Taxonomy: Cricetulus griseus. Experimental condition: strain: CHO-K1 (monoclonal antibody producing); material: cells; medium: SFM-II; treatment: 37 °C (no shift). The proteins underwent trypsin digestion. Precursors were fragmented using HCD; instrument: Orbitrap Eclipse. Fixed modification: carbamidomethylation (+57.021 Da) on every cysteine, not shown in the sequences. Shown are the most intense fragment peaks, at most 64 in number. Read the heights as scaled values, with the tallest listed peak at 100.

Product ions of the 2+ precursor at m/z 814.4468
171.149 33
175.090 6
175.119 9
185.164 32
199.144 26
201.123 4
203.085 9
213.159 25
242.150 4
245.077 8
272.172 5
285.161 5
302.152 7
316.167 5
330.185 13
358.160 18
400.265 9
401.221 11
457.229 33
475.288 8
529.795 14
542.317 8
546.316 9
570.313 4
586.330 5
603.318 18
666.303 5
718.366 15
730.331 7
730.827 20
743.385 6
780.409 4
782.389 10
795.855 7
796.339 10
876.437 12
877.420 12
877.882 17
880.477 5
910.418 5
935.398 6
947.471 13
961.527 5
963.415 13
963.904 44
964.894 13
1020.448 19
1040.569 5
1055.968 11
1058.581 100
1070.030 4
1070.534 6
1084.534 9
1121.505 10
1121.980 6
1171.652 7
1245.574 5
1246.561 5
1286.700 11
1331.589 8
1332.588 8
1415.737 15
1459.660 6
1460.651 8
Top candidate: VIEDLPSNTLASGALK
Estimated confidence: probable, 90%
Also possible: none
Modified residues: none
Theoretical neutral mass: 1626.8829 Da
Mass error: -2.3 ppm
Intensity explained: 38%
Source protein: TBC1 domain family member 31 (LOC103158824, A0A9J7K1R5)
Protein positions: 352-367
Species: Cricetulus griseus
Observed mass: 1626.879 Da
Interpreted peaks:
171.149 33 none
175.090 6 none
175.119 9 none
185.164 32 a2
199.144 26 none
201.123 4 none
203.085 9 none
213.159 25 b2
242.150 4 int(GAL)
245.077 8 none
272.172 5 none
285.161 5 none
302.152 7 none
316.167 5 none
330.185 13 none
358.160 18 int(IED)
400.265 9 none
401.221 11 none
457.229 33 b4
475.288 8 y5
529.795 14 y11^2
542.317 8 a5
546.316 9 y6
570.313 4 b5
586.330 5 y12^2
603.318 18 none
666.303 5 none
718.366 15 none
730.331 7 none
730.827 20 none
743.385 6 none
780.409 4 none
782.389 10 none
795.855 7 none
796.339 10 none
876.437 12 none
877.420 12 none
877.882 17 none
880.477 5 none
910.418 5 none
935.398 6 none
947.471 13 none
961.527 5 y10
963.415 13 none
963.904 44 none
964.894 13 none
1020.448 19 none
1040.569 5 y11-H2O
1055.968 11 none
1058.581 100 y11
1070.030 4 none
1070.534 6 none
1084.534 9 none
1121.505 10 none
1121.980 6 none
1171.652 7 y12
1245.574 5 none
1246.561 5 none
1286.700 11 y13
1331.589 8 none
1332.588 8 none
1415.737 15 y14
1459.660 6 none
1460.651 8 none
Probable co-eluting peptide: VVMALGDYMGASCHACIGGTNVR (3+, m/z 813.70): y1 175.12, b2 199.14, b3 330.19, b4 401.22, y6 603.32, y8 876.44, y9 947.47, y10 1084.53, y12 1331.59, y14 1459.66